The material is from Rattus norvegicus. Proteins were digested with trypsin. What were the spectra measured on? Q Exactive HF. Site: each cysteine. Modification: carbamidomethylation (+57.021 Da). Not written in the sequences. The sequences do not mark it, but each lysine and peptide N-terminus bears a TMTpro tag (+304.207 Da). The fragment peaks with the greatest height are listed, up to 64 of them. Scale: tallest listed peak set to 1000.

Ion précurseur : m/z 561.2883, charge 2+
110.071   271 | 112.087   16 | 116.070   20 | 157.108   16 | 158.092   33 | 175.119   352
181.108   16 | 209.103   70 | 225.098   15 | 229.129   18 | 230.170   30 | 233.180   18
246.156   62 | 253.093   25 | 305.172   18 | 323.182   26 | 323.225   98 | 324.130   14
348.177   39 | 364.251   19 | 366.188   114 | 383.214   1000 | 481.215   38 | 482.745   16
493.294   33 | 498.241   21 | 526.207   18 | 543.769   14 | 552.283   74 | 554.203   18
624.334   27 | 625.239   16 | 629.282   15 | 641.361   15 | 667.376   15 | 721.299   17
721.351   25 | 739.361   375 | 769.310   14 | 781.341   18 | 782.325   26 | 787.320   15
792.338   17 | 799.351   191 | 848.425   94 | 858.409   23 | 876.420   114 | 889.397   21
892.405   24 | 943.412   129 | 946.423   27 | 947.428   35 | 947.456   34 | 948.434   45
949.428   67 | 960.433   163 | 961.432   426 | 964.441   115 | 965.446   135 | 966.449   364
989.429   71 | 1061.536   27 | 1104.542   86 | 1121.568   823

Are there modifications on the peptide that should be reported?
The answer is no.

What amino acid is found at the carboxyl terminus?
It is arginine (R).

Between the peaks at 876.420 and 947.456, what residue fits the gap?
Measured gap 71.036 versus residue mass 71.037: a match to alanine (A).

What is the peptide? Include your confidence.
STMDHAR, probability 98%

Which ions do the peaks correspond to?
| m/z | ion |
|---|---|
| 110.071 | H immonium |
| 112.087 | R-NH3 immonium |
| 157.108 | y1-H2O |
| 158.092 | y1-NH3 |
| 175.119 | y1 |
| 181.108 | int(HA-CO) |
| 209.103 | int(HA) |
| 225.098 | int(DH-CO) |
| 229.129 | y2-NH3 |
| 246.156 | y2 |
| 253.093 | int(DH) |
| 324.130 | int(DHA) |
| 364.251 | a1 |
| 366.188 | y3-NH3 |
| 383.214 | y3 |
| 481.215 | y4-NH3 |
| 493.294 | b2 |
| 498.241 | y4 |
| 552.283 | prec-H2O²⁺ |
| 624.334 | b3 |
| 629.282 | y5 |
| 721.351 | b4-H2O |
| 739.361 | b4 |
| 848.425 | a5 |
| 858.409 | b5-H2O |
| 876.420 | b5 |
| 947.456 | b6 |
| 1121.568 | prec |